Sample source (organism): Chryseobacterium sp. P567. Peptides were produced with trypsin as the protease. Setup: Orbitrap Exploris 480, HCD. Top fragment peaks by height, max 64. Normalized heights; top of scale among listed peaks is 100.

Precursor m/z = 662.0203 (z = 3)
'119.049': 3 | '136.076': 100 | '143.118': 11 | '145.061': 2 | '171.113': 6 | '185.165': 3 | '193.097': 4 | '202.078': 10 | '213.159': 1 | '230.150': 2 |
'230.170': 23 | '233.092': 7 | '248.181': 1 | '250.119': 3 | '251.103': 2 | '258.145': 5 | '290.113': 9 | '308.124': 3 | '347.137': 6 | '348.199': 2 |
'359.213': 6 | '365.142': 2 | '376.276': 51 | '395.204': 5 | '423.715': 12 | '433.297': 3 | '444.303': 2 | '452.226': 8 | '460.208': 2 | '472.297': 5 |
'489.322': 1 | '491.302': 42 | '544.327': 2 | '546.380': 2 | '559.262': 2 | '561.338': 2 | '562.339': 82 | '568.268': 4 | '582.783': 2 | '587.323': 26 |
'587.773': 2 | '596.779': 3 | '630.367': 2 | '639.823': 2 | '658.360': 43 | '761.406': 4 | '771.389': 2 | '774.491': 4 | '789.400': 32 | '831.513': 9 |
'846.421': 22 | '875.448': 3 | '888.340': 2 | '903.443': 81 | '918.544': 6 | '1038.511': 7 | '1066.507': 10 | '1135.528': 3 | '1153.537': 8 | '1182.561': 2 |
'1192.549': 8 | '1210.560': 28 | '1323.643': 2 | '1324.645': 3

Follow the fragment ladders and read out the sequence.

The neutral mass of the precursor (m/z 662.0203, 3+) is 1983.039 Da.

The y series goes from the C-terminus, and its starting value is water plus a proton (19.018):
y1 376.276: +357.258 = K(+229.16)
y2 491.302: +115.026 = D
y3 562.339: +71.037 = A
y5 774.491: +212.152 = a gap that may be L/I + V (this step gives no order)
y6 831.513: +57.022 = G
y7 918.544: +87.031 = S
The last y ion falls 1065.50 short of MH+, which corresponds to residues left unassigned

b ladder, read from the N-terminal end, beginning with a proton (1.007):
b1 359.213: +358.206 = E with the terminal +229.16
b2 472.297: +113.084 = L/I
b3 587.323: +115.026 = D
b4 658.360: +71.037 = A
b5 789.400: +131.040 = M
b6 846.421: +57.021 = G
b7 903.443: +57.022 = G
b8 1066.507: +163.064 = Y
b9 1153.537: +87.030 = S
b10 1210.560: +57.023 = G
b11 1323.643: +113.083 = L/I

From b 1323.643, y 562.339 and the neutral mass: 99.07 = V

Answer: the peptide is (tmt)-EIDAMGGYSGIVADK(tmt), with calculated mass 1983.039 Da. The mass differences alone cannot distinguish L from I.

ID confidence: confident, 99%
Identified fragments:
immonium Y	136.08
y3	562.34
b7	903.44
y1	376.28
b4	658.36
y2	491.30
b5	789.40
b10	1210.56
b3	587.32
whole tag	230.17
b6	846.42
internal GI-CO	143.12
b8	1066.51
internal GYS-H2O	290.11
y6	831.51
b10-H2O	1192.55
b9	1153.54
internal YS-H2O	233.09
a8	1038.51
internal GI	171.11
b1	359.21
y7	918.54
b2	472.30
internal SGI	258.15
y5	774.49
a5	761.41
internal GYS	308.12
internal IV-CO	185.17
a7	875.45
b9-H2O	1135.53
b11+i	1324.65
b5-H2O	771.39
a4	630.37
internal YS	251.10
internal SG	145.06
a10	1182.56
b11	1323.64
a2	444.30
y3-H2O	544.33
internal IV	213.16